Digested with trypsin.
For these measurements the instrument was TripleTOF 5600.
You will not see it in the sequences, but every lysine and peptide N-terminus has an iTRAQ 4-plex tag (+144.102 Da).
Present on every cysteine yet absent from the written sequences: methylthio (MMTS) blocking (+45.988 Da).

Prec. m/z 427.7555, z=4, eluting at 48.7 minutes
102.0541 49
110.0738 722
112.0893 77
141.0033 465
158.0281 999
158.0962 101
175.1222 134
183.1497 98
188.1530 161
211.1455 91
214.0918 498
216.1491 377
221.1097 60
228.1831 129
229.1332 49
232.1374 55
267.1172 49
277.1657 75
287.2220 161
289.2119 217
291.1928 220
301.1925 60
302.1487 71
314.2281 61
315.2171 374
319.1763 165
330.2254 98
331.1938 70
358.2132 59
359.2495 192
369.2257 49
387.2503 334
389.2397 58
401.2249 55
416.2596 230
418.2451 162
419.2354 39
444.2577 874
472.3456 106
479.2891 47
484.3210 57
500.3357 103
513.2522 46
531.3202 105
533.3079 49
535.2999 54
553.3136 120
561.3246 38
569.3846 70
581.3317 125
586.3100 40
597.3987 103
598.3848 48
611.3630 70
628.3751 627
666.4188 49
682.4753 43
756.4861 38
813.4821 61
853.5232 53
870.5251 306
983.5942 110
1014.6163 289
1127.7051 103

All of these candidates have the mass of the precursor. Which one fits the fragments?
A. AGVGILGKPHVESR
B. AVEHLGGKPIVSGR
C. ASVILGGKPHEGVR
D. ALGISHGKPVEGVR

(B)

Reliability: almost certain, 99%
Assignments:
* 175.1222 = y1
* 232.1374 = y2
* 319.1763 = y3
* 418.2451 = y4
* 531.3202 = y5
* 628.3751 = y6
* 1014.6163 = y9
* 1127.7051 = y10
* 216.1491 = b1
* 315.2171 = b2
* 444.2577 = b3
* 302.1487 = y3-NH3
* 611.3630 = y6-NH3
* 188.1530 = a1
* 287.2220 = a2
* 416.2596 = a3
* 183.1497 = PI-CO internal
* 211.1455 = PI internal
* 330.2254 = GK internal
* 387.2503 = GGK internal
* 500.3357 = LGGK internal
* 102.0541 = immonium E
* 110.0738 = immonium H